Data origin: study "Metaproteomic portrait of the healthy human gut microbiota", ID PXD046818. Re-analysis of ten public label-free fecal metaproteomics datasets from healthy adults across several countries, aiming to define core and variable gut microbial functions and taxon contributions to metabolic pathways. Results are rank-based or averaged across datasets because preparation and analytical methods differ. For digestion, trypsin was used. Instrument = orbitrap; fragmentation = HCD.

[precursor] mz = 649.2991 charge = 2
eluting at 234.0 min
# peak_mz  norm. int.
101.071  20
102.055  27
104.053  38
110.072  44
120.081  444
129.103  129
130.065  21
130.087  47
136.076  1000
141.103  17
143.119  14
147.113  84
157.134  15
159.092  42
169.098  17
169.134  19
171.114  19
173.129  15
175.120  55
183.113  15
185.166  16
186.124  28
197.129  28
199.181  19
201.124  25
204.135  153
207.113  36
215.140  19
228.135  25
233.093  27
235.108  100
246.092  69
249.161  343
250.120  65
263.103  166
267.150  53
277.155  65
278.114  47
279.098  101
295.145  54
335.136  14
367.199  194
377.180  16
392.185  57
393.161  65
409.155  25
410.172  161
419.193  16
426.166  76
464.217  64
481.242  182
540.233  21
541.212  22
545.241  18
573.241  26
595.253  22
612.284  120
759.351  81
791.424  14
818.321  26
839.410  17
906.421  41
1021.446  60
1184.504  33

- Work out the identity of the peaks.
  y(1) at 147.113, y(2) at 204.135, y(3) at 367.199, y(4) at 481.242, y(5) at 612.284, y(6) at 759.351, y(7) at 906.421, y(8) at 1021.446, y(9) at 1184.504, b(2) at 277.155, b(3) at 392.185, y(1)-H2O at 129.103, y(1)-NH3 at 130.087, y(2)-H2O at 186.124, y(4)-NH3 at 464.217, y(5)-NH3 at 595.253, a(2) at 249.161, int(DF-CO) at 235.108, int(MN) at 246.092, int(NY-CO) at 250.120, int(DF) at 263.103, int(FF-CO) at 267.150, int(NY) at 278.114, int(YD) at 279.098, int(FF) at 295.145, int(NYG) at 335.136, int(FMN) at 393.161, int(MNY) at 409.155, int(DFF) at 410.172, int(YDF) at 426.166, int(FFMN) at 540.233, int(DFFM) at 541.212, M immonium at 104.053, F immonium at 120.081, Y immonium at 136.076

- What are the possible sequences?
  IYDFFMNYGK [99%]

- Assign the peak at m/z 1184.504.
  m/z 1184.504 is due to y(9), that is, the last 9 residues (YDFFMNYGK), charge 1+.

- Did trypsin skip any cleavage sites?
  Count: 0.

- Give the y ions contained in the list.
  y1, y2, y3, y4, y5, y6, y7, y8 and y9.

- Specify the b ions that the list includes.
  b2 and b3.